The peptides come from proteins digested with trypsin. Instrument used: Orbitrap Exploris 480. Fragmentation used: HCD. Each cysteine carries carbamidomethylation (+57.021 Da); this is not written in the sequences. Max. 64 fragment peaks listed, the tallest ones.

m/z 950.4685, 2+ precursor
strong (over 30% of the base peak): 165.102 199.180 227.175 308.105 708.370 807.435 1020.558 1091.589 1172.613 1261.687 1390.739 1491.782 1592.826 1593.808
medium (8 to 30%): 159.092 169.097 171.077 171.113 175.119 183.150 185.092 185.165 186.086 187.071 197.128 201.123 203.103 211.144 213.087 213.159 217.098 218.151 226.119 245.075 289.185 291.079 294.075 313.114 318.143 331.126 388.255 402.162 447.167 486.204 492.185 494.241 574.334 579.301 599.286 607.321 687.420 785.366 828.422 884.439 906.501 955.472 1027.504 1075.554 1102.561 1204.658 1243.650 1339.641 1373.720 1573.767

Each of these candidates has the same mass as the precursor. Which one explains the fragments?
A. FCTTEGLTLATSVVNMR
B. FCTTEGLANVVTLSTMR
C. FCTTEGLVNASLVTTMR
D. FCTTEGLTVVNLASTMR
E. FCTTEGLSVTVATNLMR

Selected: B, FCTTEGLANVVTLSTMR. Matching the b and y ions to the spectrum gives 8 for A, 14 for B, 10 for C, 9 for D and 8 for E.

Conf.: very strong
Peak identities:
ion	m/z
y12+	1261.687
y10+	1091.589
y15+	1592.826
y7+	807.435
y6+	708.370
y9+	1020.558
b2+	308.105
y14+	1491.782
y13+	1390.739
y4+	494.241
y1+	175.119
y11+	1204.658
y8+	906.501
internal TT-H2O	185.092
internal TT	203.103
y5+	607.321
b4-H2O+	492.185
internal GL	171.113
internal VT	201.123
internal AN	186.086
y13-NH3+	1373.720
internal EG	187.071